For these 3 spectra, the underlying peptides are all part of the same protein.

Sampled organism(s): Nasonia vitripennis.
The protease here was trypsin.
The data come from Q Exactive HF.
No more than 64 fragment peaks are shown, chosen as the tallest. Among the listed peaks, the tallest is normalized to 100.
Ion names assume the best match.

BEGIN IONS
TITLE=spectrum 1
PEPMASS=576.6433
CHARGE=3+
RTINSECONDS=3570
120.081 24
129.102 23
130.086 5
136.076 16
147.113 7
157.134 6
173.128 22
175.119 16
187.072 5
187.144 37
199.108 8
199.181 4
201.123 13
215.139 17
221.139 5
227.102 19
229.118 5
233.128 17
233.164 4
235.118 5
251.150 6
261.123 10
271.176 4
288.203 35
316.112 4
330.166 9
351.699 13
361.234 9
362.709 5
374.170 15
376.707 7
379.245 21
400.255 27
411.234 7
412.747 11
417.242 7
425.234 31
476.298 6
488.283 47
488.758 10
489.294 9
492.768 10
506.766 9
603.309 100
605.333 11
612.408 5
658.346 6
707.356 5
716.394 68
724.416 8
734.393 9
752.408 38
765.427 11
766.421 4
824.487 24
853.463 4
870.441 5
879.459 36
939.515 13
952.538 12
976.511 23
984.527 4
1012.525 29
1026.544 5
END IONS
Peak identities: 175.119 y1; 288.203 y2; 417.242 y3; 488.283 y4; 603.309 y5; 716.394 y6; 879.459 y7; 976.511 y8; 488.758 y8^2; 379.245 b3; 476.298 b4; 752.408 b6; 376.707 b6^2; 425.234 b7^2; 1012.525 b8; 506.766 b8^2; 271.176 y2-NH3; 361.234 b3-H2O; 734.393 b6-H2O; 724.416 a6; 984.527 a8; 187.072 internal DA; 199.108 internal PE-CO; 201.123 internal ID-CO; 227.102 internal PE; 229.118 internal ID; 233.128 internal PY-CO; 235.118 internal HP; 251.150 internal LH; 261.123 internal PY; 316.112 internal DAE; 374.170 internal PEF; 120.081 imm. F; 136.076 imm. Y
Peptide: KLHPEFPYIDAEIR
Assignment confidence: confident, 99%

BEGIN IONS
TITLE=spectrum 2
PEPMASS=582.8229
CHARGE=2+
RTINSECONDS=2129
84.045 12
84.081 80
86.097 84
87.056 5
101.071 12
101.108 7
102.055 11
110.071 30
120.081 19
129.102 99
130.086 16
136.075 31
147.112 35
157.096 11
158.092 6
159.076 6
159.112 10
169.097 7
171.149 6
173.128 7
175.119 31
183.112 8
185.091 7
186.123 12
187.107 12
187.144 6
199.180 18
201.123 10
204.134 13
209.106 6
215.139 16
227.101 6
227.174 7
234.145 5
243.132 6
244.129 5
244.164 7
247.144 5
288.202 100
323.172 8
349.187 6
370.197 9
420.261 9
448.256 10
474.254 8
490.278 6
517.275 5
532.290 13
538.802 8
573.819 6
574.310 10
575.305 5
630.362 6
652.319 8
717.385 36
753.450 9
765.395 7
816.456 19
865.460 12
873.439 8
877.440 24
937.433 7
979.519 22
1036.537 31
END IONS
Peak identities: 175.119 y1; 288.202 y2; 517.275 y4; 630.362 y5; 717.385 y6; 816.456 y7; 979.519 y8; 1036.537 y9; 186.123 b2; 349.187 b3; 448.256 b4; 877.440 b8; 158.092 y1-NH3; 169.097 b2-NH3; 101.108 a1; 420.261 a4; 573.819 parent-H2O^2; 574.310 parent-NH3^2; 159.112 internal VS-CO; 173.128 internal SI-CO; 183.112 internal SI-H2O; 187.107 internal VS; 201.123 internal SI; 84.081 imm. K-NH3; 86.097 imm. L/I; 87.056 imm. N; 136.075 imm. Y
Peptide: KGYVSINDIR
Assignment confidence: confident, 99%

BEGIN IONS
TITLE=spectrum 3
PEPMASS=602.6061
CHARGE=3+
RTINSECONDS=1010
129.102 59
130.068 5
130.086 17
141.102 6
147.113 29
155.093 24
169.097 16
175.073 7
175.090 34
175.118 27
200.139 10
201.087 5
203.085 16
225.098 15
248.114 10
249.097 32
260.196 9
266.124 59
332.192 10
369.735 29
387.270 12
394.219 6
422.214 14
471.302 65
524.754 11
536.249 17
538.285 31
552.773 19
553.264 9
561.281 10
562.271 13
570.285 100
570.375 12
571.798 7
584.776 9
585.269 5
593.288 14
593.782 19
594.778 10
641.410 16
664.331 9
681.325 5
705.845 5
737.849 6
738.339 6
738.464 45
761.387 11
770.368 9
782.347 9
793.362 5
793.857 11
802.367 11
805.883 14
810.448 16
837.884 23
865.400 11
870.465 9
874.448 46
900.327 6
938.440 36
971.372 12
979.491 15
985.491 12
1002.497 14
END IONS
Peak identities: 147.113 y1; 260.196 y2; 870.465 y7; 664.331 y11^2; 737.849 y12^2; 802.367 y13^2; 837.884 y14^2; 203.085 b2; 129.102 y1-H2O; 130.086 y1-NH3; 705.845 y12-CH4SO^2; 770.368 y13-CH4SO^2; 793.362 y13-H2O^2; 793.857 y13-NH3^2; 805.883 y14-CH4SO^2; 175.090 a2
Peptide: MAEM[Oxidation]EEAQHEKESLK
Assignment confidence: confident, 99%

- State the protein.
  Glycerol-3-phosphate dehydrogenase (100113822, A0A7M7QC69).

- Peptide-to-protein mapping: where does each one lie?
  KLHPEFPYIDAEIR (514-527), KGYVSINDIR (628-637), MAEMEEAQHEKESLK (726-740).

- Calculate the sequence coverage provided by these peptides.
  5% of the sequence (39 out of 752 residues).